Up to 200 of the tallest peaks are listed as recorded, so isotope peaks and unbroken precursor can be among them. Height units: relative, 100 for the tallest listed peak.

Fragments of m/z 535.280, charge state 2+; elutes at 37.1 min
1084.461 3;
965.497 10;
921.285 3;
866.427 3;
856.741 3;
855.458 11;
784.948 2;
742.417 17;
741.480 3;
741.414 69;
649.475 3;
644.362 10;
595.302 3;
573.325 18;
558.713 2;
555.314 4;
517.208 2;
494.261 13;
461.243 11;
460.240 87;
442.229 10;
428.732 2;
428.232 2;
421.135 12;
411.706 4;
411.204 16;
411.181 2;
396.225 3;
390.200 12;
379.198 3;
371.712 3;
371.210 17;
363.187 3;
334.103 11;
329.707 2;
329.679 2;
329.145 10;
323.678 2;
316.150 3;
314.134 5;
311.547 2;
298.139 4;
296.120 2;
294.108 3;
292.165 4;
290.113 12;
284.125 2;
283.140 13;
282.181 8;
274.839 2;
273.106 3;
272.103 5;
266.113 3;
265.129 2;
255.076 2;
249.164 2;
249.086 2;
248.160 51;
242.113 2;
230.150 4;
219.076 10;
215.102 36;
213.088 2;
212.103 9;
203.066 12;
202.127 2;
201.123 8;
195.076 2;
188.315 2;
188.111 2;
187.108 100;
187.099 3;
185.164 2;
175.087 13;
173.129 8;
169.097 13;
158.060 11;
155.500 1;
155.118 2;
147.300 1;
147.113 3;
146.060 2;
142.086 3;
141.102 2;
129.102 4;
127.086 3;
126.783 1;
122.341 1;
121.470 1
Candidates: {"DVNPALPDTK": "99%"}
Mods: none; Monoisotopic mass: 1068.5451 Da; Share of listed intensity explained: 69%; Cleavages seen: 8 of 9; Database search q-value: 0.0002; Measured neutral mass: 1068.545 Da
Marked peaks:
mz,ion
129.10,y1-18
141.10,internal-PA-28
147.11,y1
169.10,internal-PA
187.11,a2
188.11,a2 13C
212.10,internal-NP
213.09,internal-PD
215.10,b2
230.15,y2-18
248.16,y2
249.16,y2 13C
282.18,internal-PAL
283.14,internal-NPA
314.13,internal-PDT
329.15,b3
363.19,y3
371.21,y7^2+
371.71,y7^2+ 13C
396.23,internal-NPAL
428.23,y8^2+
428.73,y8^2+ 13C
442.23,y4-18
460.24,y4
461.24,y4 13C
494.26,internal-PALPD
555.31,y5-18
573.33,y5
644.36,y6
741.41,y7
742.42,y7 13C
855.46,y8

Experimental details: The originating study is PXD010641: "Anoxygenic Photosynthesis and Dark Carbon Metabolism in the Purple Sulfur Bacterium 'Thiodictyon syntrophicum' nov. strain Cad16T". The sample was obtained from Candidatus Thiodictyon syntrophicum str. Cad16. Cell pellets lysed in sodium deoxycholate, sonicated, digested with iST kit; nanoLC C18 column, Q Exactive DDA, label-free quantification with MaxQuant. Conditions of this sample: strain: Cad16T; genome: GCA_002813775.1; material: cells from in situ dialysis bag culture; medium: autotrophic Pfennig's medium II; setting: Lake Cadagno chemocline, in situ. Enzyme: trypsin. Acquired on Q Exactive with HCD.